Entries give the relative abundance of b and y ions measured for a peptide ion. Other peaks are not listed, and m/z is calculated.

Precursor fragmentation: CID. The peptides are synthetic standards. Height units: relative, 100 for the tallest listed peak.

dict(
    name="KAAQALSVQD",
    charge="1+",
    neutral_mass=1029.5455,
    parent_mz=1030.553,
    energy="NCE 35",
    mz=[361.172, 399.235, 448.204, 470.272, 561.288, 583.356, 632.325, 670.388, 760.384, 769.457, 831.421, 897.515, 902.458],
    intensity=[1, 3, 1, 5, 1, 30, 1, 20, 3, 100, 3, 64, 2],
    ann=["y3", "b4", "y4", "b5", "y5", "b6", "y6", "b7", "y7", "b8", "y8", "b9", "y9"]
)

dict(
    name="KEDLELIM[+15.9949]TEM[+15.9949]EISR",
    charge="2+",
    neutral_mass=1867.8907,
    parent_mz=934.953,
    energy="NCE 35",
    mz=[262.151, 373.172, 375.235, 421.237, 441.205, 486.256, 504.278, 545.278, 571.265, 615.298, 651.313, 683.317, 692.328, 728.383, 747.839, 748.870, 780.356, 804.381, 806.384, 841.467, 870.905, 881.403, 988.502, 1028.439, 1089.550, 1141.523, 1218.592, 1254.607, 1365.628, 1383.649, 1494.670, 1496.734, 1607.754, 1611.760, 1694.786, 1740.803],
    intensity=[2, 14, 10, 1, 3, 10, 11, 1, 1, 26, 21, 4, 4, 45, 2, 3, 22, 4, 5, 98, 94, 60, 21, 100, 10, 72, 17, 60, 8, 27, 9, 26, 14, 17, 6, 6],
    ann=["y2", "b3", "y3", "b7 2+", "y7 2+", "b4", "y4", "b9 2+", "y9 2+", "b5", "y5", "b11 2+", "y11 2+", "b6", "b12 2+", "y12 2+", "y6", "b13 2+", "y13 2+", "b7", "y14 2+", "y7", "b8", "y8", "b9", "y9", "b10", "y10", "b11", "y11", "b12", "y12", "b13", "y13", "b14", "y14"]
)

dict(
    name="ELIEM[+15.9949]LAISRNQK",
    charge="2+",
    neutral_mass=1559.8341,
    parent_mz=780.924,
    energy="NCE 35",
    mz=[243.134, 275.171, 356.218, 373.219, 389.214, 465.280, 485.261, 538.798, 545.315, 603.319, 632.296, 632.347, 659.861, 707.872, 716.403, 745.380, 745.432, 816.417, 816.469, 929.501, 929.553, 1016.533, 1076.588, 1172.634, 1205.631, 1286.677, 1318.715, 1414.736, 1431.799],
    intensity=[8, 8, 9, 6, 13, 3, 39, 13, 19, 27, 59, 59, 20, 27, 51, 100, 100, 48, 48, 31, 31, 5, 11, 13, 11, 10, 6, 14, 2],
    ann=["b2", "y2", "b3", "y6 2+", "y3", "y8 2+", "b4", "y9 2+", "y4", "y10 2+", "b5", "y5", "y11 2+", "b12 2+", "y12 2+", "b6", "y6", "b7", "y7", "b8", "y8", "b9", "y9", "b10", "y10", "b11", "y11", "b12", "y12"]
)

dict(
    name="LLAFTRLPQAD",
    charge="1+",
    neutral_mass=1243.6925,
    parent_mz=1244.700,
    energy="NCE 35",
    mz=[430.193, 445.281, 543.277, 546.329, 699.378, 702.430, 800.426, 815.514, 912.567, 947.495, 1018.532, 1040.625, 1111.662, 1131.616],
    intensity=[5, 1, 3, 1, 4, 52, 5, 22, 2, 4, 6, 17, 100, 3],
    ann=["y4", "b4", "y5", "b5", "y6", "b6", "y7", "b7", "b8", "y8", "y9", "b9", "b10", "y10"]
)

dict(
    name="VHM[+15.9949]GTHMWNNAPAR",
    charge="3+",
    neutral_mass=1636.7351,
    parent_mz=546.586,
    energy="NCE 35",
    mz=[172.108, 175.119, 221.099, 237.135, 246.156, 340.153, 343.209, 384.170, 405.673, 414.246, 414.709, 441.191, 480.229, 498.713, 528.289, 555.734, 599.283, 612.755, 627.793, 642.332, 648.274, 679.298, 701.311, 732.319, 769.841, 810.339, 828.411, 959.452, 996.418, 1096.510],
    intensity=[1, 5, 1, 27, 3, 8, 15, 4, 8, 18, 10, 2, 28, 21, 81, 6, 3, 7, 15, 31, 16, 15, 100, 8, 7, 6, 24, 4, 2, 1],
    ann=["y3 2+", "y1", "b4 2+", "b2", "y2", "b6 2+", "y3", "b3", "b7 2+", "y4", "y7 2+", "b4", "y8 2+", "b8 2+", "y5", "b9 2+", "y10 2+", "b10 2+", "y11 2+", "y6", "b11 2+", "b6", "y12 2+", "b13 2+", "y13 2+", "b7", "y7", "y8", "b8", "y9"]
)

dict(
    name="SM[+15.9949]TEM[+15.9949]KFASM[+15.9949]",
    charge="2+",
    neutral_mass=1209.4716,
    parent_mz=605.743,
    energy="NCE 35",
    mz=[166.053, 235.075, 253.085, 300.147, 324.122, 336.122, 438.186, 444.186, 465.165, 471.191, 479.704, 488.709, 523.220, 562.227, 599.286, 612.200, 740.295, 746.321, 875.364, 887.364, 958.401, 976.411, 1045.433],
    intensity=[1, 24, 48, 2, 13, 6, 1, 1, 11, 11, 8, 6, 14, 4, 9, 2, 8, 26, 13, 24, 100, 56, 43],
    ann=["y1", "b2", "y2", "y5 2+", "y3", "b3", "y7 2+", "b7 2+", "b4", "y4", "b8 2+", "y8 2+", "b9 2+", "y9 2+", "y5", "b5", "b6", "y6", "y7", "b7", "b8", "y8", "b9"]
)

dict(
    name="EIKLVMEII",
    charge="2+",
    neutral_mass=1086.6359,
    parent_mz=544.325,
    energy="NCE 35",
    mz=[243.134, 245.186, 292.194, 371.229, 374.229, 422.236, 478.778, 479.804, 484.313, 505.269, 583.381, 604.337, 714.422, 717.422, 843.464, 845.516, 956.549, 958.601],
    intensity=[5, 20, 2, 5, 13, 12, 100, 6, 3, 24, 10, 2, 13, 5, 35, 9, 38, 1],
    ann=["b2", "y2", "b5 2+", "b3", "y3", "b7 2+", "b8 2+", "y8 2+", "b4", "y4", "b5", "y5", "b6", "y6", "b7", "y7", "b8", "y8"]
)

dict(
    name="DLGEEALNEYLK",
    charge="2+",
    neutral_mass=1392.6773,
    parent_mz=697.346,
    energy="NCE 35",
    mz=[229.118, 260.197, 286.140, 415.182, 423.260, 425.737, 490.258, 544.225, 552.303, 554.780, 583.290, 615.262, 639.832, 666.346, 728.346, 779.430, 842.389, 850.467, 971.432, 979.509, 1108.552, 1134.495, 1165.573, 1247.579],
    intensity=[13, 10, 8, 24, 29, 1, 4, 35, 28, 2, 39, 49, 6, 100, 54, 70, 14, 84, 21, 96, 14, 15, 69, 46],
    ann=["b2", "y2", "b3", "b4", "y3", "y7 2+", "y8 2+", "b5", "y4", "y9 2+", "y10 2+", "b6", "y11 2+", "y5", "b7", "y6", "b8", "y7", "b9", "y8", "y9", "b10", "y10", "b11"]
)

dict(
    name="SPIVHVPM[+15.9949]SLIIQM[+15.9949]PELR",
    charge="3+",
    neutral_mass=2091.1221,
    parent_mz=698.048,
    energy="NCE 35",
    mz=[209.126, 257.653, 267.655, 288.203, 298.176, 317.190, 331.171, 395.200, 397.245, 417.246, 439.234, 451.742, 482.750, 508.284, 514.298, 534.303, 539.292, 564.826, 595.834, 608.342, 633.372, 652.376, 661.334, 716.405, 730.386, 730.425, 779.920, 789.392, 838.449, 848.450, 877.460, 897.984, 902.476, 954.526, 959.512, 964.492, 1015.560, 1077.576, 1128.645, 1190.660, 1215.677, 1303.744, 1431.803],
    intensity=[1, 1, 1, 3, 1, 1, 2, 10, 1, 1, 2, 26, 4, 16, 68, 1, 53, 2, 53, 2, 4, 26, 43, 23, 7, 7, 1, 100, 2, 3, 4, 2, 53, 1, 14, 1, 26, 13, 1, 14, 1, 4, 1],
    ann=["y3 2+", "y4 2+", "b5 2+", "y2", "b3", "b6 2+", "y5 2+", "y6 2+", "b4", "y3", "b8 2+", "y7 2+", "b9 2+", "y8 2+", "y4", "b5", "b10 2+", "y9 2+", "b11 2+", "y10 2+", "b6", "b12 2+", "y5", "b13 2+", "y12 2+", "b7", "y13 2+", "y6", "b15 2+", "y14 2+", "b8", "y15 2+", "y7", "y16 2+", "b17 2+", "b9", "y8", "b10", "y9", "b11", "y10", "b12", "b13"]
)